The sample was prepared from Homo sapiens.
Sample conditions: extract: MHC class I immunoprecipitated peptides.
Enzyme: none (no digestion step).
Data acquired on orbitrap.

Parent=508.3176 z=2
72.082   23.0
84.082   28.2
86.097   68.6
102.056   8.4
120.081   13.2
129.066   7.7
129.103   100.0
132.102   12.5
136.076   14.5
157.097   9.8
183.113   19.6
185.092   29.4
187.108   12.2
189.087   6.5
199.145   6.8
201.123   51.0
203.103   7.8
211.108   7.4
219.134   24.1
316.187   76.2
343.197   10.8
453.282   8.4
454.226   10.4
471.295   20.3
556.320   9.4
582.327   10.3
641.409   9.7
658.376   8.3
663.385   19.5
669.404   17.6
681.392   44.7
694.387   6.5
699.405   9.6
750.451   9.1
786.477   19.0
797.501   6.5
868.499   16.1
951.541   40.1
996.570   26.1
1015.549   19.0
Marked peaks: 132.102 (y1) | 219.134 (y2) | 556.320 (b5) | 669.404 (b6) | 797.501 (b7) | 201.123 (y2-H2O) | 641.409 (a6) | 84.082 (imm K-NH3) | 86.097 (imm L/I)
Likeliest peptide: RASQLIKSI [0.75]; or QTLGRLKSL [0.05]
Different peptides fit this precursor.